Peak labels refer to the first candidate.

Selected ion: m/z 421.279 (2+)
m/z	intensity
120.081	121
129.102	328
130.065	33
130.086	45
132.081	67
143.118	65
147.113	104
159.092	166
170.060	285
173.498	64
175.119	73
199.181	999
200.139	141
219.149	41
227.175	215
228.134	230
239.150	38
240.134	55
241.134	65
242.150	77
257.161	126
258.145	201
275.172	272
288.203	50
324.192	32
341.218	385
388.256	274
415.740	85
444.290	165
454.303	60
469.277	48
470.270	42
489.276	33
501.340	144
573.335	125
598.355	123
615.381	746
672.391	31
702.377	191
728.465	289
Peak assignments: y_1 = 147.11, y_2 = 275.17, y_3 = 388.26, y_4 = 501.34, y_5 = 615.38, y_6 = 728.47, b_2 = 227.18, b_3 = 341.22, b_4 = 454.30, y_1-H2O = 129.10, y_1-NH3 = 130.09, y_2-H2O = 257.16, y_2-NH3 = 258.15, y_5-NH3 = 598.36, b_3-NH3 = 324.19, a_2 = 199.18, int LN-CO = 200.14, int LN = 228.13, int LQ = 242.15, int NLLQ = 469.28
Peptide call: LLNLLQK
Conf.: 99%
Share of listed intensity explained: 73%
Cleavages seen: 6 of 6
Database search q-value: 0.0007
Neutral mass: 840.543 Da

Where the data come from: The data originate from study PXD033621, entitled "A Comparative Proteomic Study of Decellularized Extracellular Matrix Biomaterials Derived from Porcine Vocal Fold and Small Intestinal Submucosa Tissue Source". Sample species: Sus scrofa. Sample conditions: material: vocal fold; treatment: native (not decellularized). enzyme=trypsin. Analysis was carried out on Orbitrap Fusion.